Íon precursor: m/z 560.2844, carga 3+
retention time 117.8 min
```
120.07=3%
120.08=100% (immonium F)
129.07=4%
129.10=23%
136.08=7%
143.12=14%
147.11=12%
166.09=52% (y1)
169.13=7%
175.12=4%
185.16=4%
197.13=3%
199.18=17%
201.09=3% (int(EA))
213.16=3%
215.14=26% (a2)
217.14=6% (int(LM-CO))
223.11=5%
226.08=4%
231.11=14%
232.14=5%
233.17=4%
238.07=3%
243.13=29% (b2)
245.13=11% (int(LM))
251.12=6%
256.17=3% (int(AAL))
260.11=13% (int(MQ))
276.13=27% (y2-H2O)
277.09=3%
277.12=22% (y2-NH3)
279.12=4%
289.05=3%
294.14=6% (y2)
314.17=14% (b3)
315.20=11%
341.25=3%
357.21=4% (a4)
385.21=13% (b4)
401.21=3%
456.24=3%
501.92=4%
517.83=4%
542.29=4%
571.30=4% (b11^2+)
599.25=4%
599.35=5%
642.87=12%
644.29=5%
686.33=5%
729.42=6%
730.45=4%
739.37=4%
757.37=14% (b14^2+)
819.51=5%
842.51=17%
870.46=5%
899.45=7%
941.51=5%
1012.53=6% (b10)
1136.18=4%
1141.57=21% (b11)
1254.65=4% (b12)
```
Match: IEAALADKEAELMQF (99%)
Theoretical neutral mass: 1677.8284 Da | Intensity explained: 58% | From protein: Ribosome-recycling factor (frr, P0A807) | Protein's organism: Escherichia coli | Precursor neutral mass: 1677.831 Da | Stretches of unproven order: I1-E2, L5-A10

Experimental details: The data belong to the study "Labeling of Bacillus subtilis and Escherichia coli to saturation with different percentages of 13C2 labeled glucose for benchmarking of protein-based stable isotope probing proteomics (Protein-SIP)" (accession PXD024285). The study's record names Escherichia coli and Bacillus subtilis subsp. subtilis 6051-HGW. Sample conditions: strain: K12; material: cells; medium: M9 minimal medium with glucose; treatment: glucose-2-13C labeling; dose: 0% 13C2 glucose (natural abundance). Peptides were generated by digestion with trypsin. MS2 spectra: HCD, acquired on Q Exactive Plus.